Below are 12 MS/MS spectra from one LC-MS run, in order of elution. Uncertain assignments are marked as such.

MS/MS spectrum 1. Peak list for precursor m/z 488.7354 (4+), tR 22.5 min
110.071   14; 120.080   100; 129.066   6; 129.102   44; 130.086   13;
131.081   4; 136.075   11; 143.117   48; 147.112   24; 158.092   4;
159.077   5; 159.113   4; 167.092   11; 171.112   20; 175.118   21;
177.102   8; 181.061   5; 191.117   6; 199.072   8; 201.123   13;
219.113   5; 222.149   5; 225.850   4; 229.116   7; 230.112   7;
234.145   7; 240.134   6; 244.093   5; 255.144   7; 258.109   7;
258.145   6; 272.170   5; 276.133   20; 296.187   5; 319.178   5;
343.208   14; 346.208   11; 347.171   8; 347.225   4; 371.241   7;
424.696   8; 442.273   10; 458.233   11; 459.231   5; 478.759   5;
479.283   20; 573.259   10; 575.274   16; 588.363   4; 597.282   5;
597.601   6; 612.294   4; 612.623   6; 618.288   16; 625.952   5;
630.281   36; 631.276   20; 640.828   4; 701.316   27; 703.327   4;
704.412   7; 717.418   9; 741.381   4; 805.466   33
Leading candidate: VENEAEKDLQC(cam)H(cam)APVR
Est. probability: 0.25
Could also be: VENEAEK(cam)DLQC(cam)HAPVR - 0.10; other - 0.65
Ion assignments under the best match:
| m/z | ion |
|---|---|
| 175.118 | y1 |
| 618.288 | y15+++ |
| 575.274 | y14+++ |
| 110.071 | imm H |
| 201.123 | a2 |
| 442.273 | y4 |
| 371.241 | y3 |
| 229.116 | b2 |
| 158.092 | y1-NH3 |
| 640.828 | y10++ |

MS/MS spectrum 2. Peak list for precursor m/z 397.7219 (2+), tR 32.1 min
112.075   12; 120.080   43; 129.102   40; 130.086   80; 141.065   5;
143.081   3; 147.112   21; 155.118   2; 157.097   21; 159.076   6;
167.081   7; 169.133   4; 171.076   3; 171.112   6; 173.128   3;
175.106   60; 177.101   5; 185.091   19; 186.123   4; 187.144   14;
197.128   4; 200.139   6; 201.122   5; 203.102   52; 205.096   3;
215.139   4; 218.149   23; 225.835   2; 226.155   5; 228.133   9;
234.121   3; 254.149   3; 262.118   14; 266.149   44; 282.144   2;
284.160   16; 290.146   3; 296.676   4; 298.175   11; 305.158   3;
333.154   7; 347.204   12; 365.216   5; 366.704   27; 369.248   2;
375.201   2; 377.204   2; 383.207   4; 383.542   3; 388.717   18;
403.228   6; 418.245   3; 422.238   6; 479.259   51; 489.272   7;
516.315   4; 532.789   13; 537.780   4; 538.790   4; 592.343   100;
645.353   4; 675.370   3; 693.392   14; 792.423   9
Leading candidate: TTLGGFAK
Est. probability: 0.99
Calculated mass: 793.4334 Da
Order not shown by the fragments: none
Ion assignments:
| m/z | ion |
|---|---|
| 592.343 | y6 |
| 130.086 | y1-NH3 |
| 175.106 | a2 |
| 203.102 | b2 |
| 479.259 | y5 |
| 120.080 | imm F |
| 129.102 | y1-H2O |
| 218.149 | y2 |
| 147.112 | y1 |
| 185.091 | b2-H2O |
| 388.717 | prec-H2O++ |
| 187.144 | TL-CO internal |
| 262.118 | GGF internal |
| 693.392 | y7 |
| 347.204 | y3-H2O |
| 298.175 | b3-H2O |
| 228.133 | LGG internal |
| 333.154 | GGFA internal |
| 422.238 | y4 |
| 200.139 | y2-H2O |
| 171.112 | LG internal |
| 201.122 | y2-NH3 |
| 177.101 | GF-CO internal |
| 365.216 | y3 |
| 215.139 | TL internal |
| 197.128 | TL-H2O internal |
| 296.676 | y6++ |
| 205.096 | GF internal |
| 375.201 | LGGF internal |

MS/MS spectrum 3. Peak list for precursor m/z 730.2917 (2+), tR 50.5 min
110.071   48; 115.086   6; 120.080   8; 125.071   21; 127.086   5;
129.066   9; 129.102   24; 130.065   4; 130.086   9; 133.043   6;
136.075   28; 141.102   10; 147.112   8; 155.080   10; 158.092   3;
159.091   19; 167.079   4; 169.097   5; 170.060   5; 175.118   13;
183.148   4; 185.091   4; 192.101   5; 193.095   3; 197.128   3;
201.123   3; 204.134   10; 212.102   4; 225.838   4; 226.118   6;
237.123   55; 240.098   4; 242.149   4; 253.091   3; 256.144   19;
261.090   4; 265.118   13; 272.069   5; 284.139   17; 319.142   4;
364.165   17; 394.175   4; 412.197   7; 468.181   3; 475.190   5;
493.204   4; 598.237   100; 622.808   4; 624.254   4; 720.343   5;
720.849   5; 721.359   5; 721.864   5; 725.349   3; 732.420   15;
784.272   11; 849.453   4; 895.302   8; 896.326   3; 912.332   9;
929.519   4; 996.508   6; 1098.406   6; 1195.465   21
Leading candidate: TYPWQC(cam)ME(cam)C(cam)K
Est. probability: 0.60
Could also be: TYPWQC(cam)MEC(cam)K(cam) - 0.10; other - 0.30
Ion assignments under the best match:
| m/z | ion |
|---|---|
| 598.237 | y8++ |
| 237.123 | a2 |
| 136.075 | imm Y |
| 129.102 | y1-H2O |
| 1195.465 | y8 |
| 256.144 | PW-CO internal |
| 159.091 | imm W |
| 284.139 | PW internal |
| 265.118 | b2 |
| 784.272 | y5 |
| 130.086 | y1-NH3 |
| 912.332 | y6 |
| 895.302 | y6-NH3 |
| 147.112 | y1 |
| 412.197 | PWQ internal |
| 1098.406 | y7 |
| 133.043 | imm C(cam) |
| 475.190 | y3-H2O |
| 493.204 | y3 |
| 624.254 | y4 |

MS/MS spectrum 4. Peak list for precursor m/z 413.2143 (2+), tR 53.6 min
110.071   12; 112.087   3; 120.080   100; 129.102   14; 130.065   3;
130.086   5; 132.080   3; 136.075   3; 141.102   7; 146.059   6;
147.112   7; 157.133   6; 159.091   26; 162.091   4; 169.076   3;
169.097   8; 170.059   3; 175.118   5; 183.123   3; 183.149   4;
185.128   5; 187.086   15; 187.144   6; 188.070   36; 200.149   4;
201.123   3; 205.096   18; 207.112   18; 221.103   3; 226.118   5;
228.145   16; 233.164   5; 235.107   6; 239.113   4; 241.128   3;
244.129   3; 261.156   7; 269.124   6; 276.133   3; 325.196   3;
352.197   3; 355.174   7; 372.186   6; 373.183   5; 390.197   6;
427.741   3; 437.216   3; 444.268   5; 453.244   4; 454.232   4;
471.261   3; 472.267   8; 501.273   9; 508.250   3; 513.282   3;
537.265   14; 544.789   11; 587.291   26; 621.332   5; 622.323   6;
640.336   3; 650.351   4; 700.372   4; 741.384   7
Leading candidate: LANT(-h2o)APAW
Est. probability: 0.40
Could also be: other - 0.60
Ion assignments:
| m/z | ion |
|---|---|
| 159.091 | imm W |
| 205.096 | y1 |
| 187.086 | y1-H2O |
| 355.174 | y3-H2O |
| 157.133 | a2 |
| 621.332 | b7 |
| 185.128 | b2 |
| 373.183 | y3 |
| 453.244 | b5 |
| 276.133 | y2 |

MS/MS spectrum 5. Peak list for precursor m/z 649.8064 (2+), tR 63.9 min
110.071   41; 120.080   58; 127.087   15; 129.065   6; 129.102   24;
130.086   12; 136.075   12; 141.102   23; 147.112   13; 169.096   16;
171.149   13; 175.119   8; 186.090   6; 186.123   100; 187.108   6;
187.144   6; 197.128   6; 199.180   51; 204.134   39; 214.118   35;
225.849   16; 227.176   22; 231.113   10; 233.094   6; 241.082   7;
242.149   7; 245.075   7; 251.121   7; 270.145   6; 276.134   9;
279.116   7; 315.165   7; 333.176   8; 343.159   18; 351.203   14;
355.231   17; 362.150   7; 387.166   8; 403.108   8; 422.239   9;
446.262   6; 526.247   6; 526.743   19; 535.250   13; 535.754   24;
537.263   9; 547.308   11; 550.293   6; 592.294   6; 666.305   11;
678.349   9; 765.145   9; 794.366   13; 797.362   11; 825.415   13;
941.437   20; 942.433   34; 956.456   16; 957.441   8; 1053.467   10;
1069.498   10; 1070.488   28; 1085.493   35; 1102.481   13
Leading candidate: NVEMFMTIE(cam)K
Est. probability: 0.40
Could also be: NVEMFMTIEK(cam) - 0.35; other - 0.25
Ion assignments under the best match:
| m/z | ion |
|---|---|
| 186.123 | a2 |
| 120.080 | imm F |
| 1085.493 | y8 |
| 214.118 | b2 |
| 129.102 | y1-H2O |
| 343.159 | b3 |
| 956.456 | y7 |
| 825.415 | y6 |
| 147.112 | y1 |
| 130.086 | y1-NH3 |
| 547.308 | y4 |
| 678.349 | y5 |
| 333.176 | y2 |
| 315.165 | a3 |
| 446.262 | y3 |

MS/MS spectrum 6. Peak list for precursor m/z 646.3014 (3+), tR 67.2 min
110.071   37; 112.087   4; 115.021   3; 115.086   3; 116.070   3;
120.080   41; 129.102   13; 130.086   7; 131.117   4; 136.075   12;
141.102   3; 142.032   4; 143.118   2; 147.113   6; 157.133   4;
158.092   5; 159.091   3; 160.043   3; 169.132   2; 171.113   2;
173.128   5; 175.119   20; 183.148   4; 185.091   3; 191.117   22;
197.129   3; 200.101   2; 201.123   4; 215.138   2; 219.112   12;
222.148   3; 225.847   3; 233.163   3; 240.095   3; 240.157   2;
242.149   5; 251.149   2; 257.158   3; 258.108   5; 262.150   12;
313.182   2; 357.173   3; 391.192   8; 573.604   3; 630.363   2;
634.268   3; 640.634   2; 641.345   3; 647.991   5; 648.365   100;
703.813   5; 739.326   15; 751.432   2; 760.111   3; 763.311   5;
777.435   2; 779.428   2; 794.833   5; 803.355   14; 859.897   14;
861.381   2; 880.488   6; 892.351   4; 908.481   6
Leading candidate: AFLQAILEHEEQDESR with a sodium ion in place of a proton (+21.982 Da); the site is not settled
Est. probability: 0.90
Ion assignments:
| m/z | ion |
|---|---|
| 120.080 | imm F |
| 110.071 | imm H |
| 191.117 | a2 |
| 175.119 | y1 |
| 739.326 | y12++ |
| 859.897 | y14++ |
| 803.355 | y13++ |
| 219.112 | b2 |
| 262.150 | y2 |
| 391.192 | y3 |
| 880.488 | a8 |
| 908.481 | b8 |
| 242.149 | LQ internal |
| 158.092 | y1-NH3 |
| 763.311 | y6 |
| 258.108 | EQ internal |
| 703.813 | y11++ |
| 892.351 | y7 |
| 112.087 | imm R-NH3 |
| 240.095 | EQ-H2O internal |
| 573.604 | y14+++ |
| 200.101 | QA internal |
| 640.634 | prec-NH3+++ |

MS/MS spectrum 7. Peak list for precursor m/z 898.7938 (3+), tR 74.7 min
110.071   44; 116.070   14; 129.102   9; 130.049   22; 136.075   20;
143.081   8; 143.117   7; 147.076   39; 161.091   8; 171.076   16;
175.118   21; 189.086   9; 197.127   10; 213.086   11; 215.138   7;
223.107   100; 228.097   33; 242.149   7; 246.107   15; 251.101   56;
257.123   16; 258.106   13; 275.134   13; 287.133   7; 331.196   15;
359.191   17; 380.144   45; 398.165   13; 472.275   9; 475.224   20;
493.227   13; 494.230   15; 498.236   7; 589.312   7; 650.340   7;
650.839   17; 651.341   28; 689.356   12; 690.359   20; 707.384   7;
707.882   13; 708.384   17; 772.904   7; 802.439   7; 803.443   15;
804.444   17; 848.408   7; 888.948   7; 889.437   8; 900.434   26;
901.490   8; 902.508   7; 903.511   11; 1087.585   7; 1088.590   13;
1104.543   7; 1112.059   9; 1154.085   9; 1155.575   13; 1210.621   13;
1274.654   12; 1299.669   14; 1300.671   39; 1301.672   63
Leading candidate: STGLILDSGATHTTAIPVHDGYVLQQ
Est. probability: 0.90
Calculated mass: 2693.3661 Da
Order not shown by the fragments: S1-T2, L6-I16, P17-Y22
Ion assignments:
| m/z | ion |
|---|---|
| 110.071 | imm H |
| 147.076 | y1 |
| 228.097 | b3-H2O |
| 130.049 | y1-NH3 |
| 136.075 | imm Y |
| 359.191 | b4 |
| 257.123 | y2-H2O |
| 171.076 | b2-H2O |
| 331.196 | a4 |
| 246.107 | b3 |
| 258.106 | y2-NH3 |
| 1210.621 | b24++ |
| 275.134 | y2 |
| 1155.575 | y10 |
| 1274.654 | b25++ |
| 1112.059 | y21++ |
| 189.086 | b2 |
| 472.275 | b5 |
| 1154.085 | b23++ |
| 161.091 | a2 |
| 1104.543 | b22++ |

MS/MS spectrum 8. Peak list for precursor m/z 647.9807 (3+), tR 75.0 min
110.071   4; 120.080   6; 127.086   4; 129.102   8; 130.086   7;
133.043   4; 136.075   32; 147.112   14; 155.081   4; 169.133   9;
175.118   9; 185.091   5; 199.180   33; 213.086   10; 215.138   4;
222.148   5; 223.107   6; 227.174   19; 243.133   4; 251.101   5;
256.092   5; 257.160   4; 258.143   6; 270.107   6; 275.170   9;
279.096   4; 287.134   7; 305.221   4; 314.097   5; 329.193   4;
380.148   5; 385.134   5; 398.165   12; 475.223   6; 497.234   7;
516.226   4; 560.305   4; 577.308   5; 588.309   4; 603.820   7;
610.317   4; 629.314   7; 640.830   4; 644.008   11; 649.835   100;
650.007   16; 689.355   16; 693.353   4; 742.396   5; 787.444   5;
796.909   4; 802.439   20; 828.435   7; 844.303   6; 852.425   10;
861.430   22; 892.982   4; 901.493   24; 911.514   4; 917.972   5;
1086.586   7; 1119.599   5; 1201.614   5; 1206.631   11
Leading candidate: M(ox)AVGPPDC(cam)PVGGPLTFPGR selected as M+1
Est. probability: 0.75
Could also be: other - 0.25
Ion assignments:
| m/z | ion |
|---|---|
| 901.493 | y9 |
| 175.118 | y1 |
| 120.080 | imm F |
| 577.308 | y5 |
| 787.444 | y7 |
| 329.193 | y3 |
| 155.081 | b2-CH4SO |
| 133.043 | imm C(cam) |

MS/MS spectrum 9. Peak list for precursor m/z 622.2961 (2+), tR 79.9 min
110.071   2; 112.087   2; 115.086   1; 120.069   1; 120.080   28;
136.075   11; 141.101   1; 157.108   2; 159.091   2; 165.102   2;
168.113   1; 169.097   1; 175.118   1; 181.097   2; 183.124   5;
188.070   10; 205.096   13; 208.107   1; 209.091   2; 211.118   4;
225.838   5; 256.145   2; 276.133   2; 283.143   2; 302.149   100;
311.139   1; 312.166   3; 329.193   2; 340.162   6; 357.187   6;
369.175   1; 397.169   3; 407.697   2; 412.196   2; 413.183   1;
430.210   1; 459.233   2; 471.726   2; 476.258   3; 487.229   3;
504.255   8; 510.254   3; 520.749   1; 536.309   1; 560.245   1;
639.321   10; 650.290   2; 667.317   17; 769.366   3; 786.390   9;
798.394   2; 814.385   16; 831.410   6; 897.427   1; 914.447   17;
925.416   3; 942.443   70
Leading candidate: RAEFYFQPW
Est. probability: 0.99
Calculated mass: 1242.5822 Da
Order not shown by the fragments: R1-E3
Ion assignments:
| m/z | ion |
|---|---|
| 302.149 | y2 |
| 942.443 | b7 |
| 120.080 | imm F |
| 914.447 | a7 |
| 667.317 | b5 |
| 814.385 | b6 |
| 205.096 | y1 |
| 136.075 | imm Y |
| 639.321 | a5 |
| 786.390 | a6 |
| 504.255 | b4 |
| 357.187 | b3 |
| 340.162 | b3-NH3 |
| 211.118 | b2-NH3 |
| 487.229 | b4-NH3 |
| 476.258 | a4 |
| 925.416 | b7-NH3 |
| 159.091 | imm W |
| 471.726 | b7++ |
| 329.193 | a3 |
| 407.697 | b6++ |
| 112.087 | imm R-NH3 |
| 412.196 | y3-H2O |
| 276.133 | FQ internal |
| 650.290 | b5-NH3 |
| 283.143 | FY-CO internal |
| 560.245 | y4-NH3 |
| 413.183 | y3-NH3 |
| 430.210 | y3 |
| 311.139 | FY internal |

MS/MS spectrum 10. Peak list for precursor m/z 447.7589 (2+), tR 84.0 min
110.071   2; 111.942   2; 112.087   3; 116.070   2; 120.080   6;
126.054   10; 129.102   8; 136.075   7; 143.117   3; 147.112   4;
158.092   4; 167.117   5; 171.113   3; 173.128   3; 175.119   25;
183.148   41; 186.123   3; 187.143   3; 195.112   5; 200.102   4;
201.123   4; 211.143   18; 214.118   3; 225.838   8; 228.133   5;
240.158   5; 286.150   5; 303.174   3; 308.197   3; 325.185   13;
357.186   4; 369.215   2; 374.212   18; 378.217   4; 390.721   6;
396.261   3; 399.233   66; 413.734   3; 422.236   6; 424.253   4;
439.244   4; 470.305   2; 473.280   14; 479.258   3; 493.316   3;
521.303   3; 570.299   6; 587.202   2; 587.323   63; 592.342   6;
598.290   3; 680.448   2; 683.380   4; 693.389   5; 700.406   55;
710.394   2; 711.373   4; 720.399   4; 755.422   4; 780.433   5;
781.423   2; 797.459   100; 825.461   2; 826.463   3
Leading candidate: PPLNVAQR
Est. probability: 0.99
Calculated mass: 893.5083 Da
Order not shown by the fragments: none
Ion assignments:
| m/z | ion |
|---|---|
| 797.459 | y7 |
| 399.233 | y7++ |
| 587.323 | y5 |
| 700.406 | y6 |
| 183.148 | PL-CO internal |
| 175.119 | y1 |
| 211.143 | PL internal |
| 374.212 | y3 |
| 473.280 | y4 |
| 325.185 | PLN internal |
| 592.342 | b6 |
| 570.299 | y5-NH3 |
| 390.721 | y7-NH3++ |
| 422.236 | b4 |
| 167.117 | a2 |
| 195.112 | b2 |
| 780.433 | y7-NH3 |
| 286.150 | y2-NH3 |
| 228.133 | LN internal |
| 158.092 | y1-NH3 |
| 424.253 | PLNV internal |
| 357.186 | y3-NH3 |
| 720.399 | b7 |
| 439.244 | prec-NH3++ |
| 200.102 | AQ internal |
| 683.380 | y6-NH3 |
| 171.113 | VA internal |
| 112.087 | imm R-NH3 |
| 308.197 | b3 |
| 303.174 | y2 |
| 186.123 | NV-CO internal |
| 521.303 | b5 |
| 143.117 | VA-CO internal |
| 214.118 | NV internal |

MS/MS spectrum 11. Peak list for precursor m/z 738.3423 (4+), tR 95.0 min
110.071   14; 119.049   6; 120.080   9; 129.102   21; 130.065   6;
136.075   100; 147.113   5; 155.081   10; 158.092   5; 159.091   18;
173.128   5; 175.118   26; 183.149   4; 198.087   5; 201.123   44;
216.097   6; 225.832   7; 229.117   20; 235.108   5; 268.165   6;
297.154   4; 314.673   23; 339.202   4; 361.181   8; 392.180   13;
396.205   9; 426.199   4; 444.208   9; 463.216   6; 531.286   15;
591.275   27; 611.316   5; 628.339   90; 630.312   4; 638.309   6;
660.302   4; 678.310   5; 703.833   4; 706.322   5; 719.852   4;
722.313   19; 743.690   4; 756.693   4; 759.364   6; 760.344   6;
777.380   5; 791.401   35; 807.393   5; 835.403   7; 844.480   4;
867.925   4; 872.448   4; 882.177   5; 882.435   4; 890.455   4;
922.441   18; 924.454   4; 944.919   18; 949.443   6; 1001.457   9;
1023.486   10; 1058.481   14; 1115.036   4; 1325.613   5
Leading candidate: LKNQEYETLDHLEC(cam)DLNLMFEN(-nh3)AK
Est. probability: 0.35
Could also be: other - 0.65
Ion assignments:
| m/z | ion |
|---|---|
| 136.075 | imm Y |
| 201.123 | y2-NH3 |
| 591.275 | y5 |
| 129.102 | y1-H2O |
| 229.117 | LD internal |
| 722.313 | y6 |
| 944.919 | b15++ |
| 110.071 | imm H |
| 1058.481 | b17++ |
| 120.080 | imm F |
| 444.208 | y4 |
| 1001.457 | b16++ |
| 835.403 | y7 |
| 759.364 | b6-NH3 |
| 949.443 | y8 |
| 147.113 | y1 |
| 807.393 | b13++ |
| 660.302 | y11-H2O++ |
| 339.202 | b3-NH3 |
| 743.690 | b18+++ |
| 297.154 | y3-H2O |
| 426.199 | y4-H2O |
| 1115.036 | b18++ |

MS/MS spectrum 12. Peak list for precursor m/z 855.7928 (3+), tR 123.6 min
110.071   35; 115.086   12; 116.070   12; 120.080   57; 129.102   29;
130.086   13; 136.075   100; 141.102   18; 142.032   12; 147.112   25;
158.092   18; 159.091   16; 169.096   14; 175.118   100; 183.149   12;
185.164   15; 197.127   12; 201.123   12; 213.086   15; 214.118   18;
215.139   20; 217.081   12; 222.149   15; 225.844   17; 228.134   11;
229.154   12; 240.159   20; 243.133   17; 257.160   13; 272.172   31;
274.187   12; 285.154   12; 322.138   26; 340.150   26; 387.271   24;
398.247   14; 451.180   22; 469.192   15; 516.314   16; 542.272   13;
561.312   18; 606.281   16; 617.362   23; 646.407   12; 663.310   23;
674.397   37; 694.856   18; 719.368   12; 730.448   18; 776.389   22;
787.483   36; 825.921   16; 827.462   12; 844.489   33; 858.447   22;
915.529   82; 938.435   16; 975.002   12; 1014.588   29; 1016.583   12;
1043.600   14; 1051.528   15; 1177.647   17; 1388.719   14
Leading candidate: (cam)-RLAYLLQQTDEYVANLTELVR
Est. probability: 0.70
Could also be: other - 0.30
Ion assignments:
| m/z | ion |
|---|---|
| 136.075 | imm Y |
| 175.118 | y1 |
| 915.529 | b7 |
| 674.397 | b5 |
| 787.483 | b6 |
| 844.489 | y7 |
| 1014.588 | y9 |
| 387.271 | y3 |
| 617.362 | y5 |
| 776.389 | b12++ |
| 215.139 | LT internal |
| 158.092 | y1-NH3 |
| 694.856 | b11++ |
| 561.312 | b4 |
| 730.448 | y6 |
| 243.133 | EL internal |
| 1177.647 | y10 |
| 516.314 | y4 |
| 825.921 | b13++ |
| 1388.719 | b11 |
| 398.247 | b3 |
| 1043.600 | b8 |
| 257.160 | y2-NH3 |
| 285.154 | VAN internal |
| 197.127 | LT-H2O internal |
| 646.407 | a5 |
| 274.187 | y2 |
| 827.462 | y7-NH3 |
| 975.002 | b16++ |
| 217.081 | TD internal |
| 228.134 | NL internal |

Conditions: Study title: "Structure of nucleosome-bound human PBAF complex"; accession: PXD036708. Sampled organism(s): Homo sapiens. The sample: strain: Expi293F; material: purified recombinant PBAF complex bound to acetylated nucleosome; treatment: DSS cross-linking with ADP-BeF3. Proteins were subjected to digestion with trypsin. How were the spectra acquired? On Q Exactive, using HCD.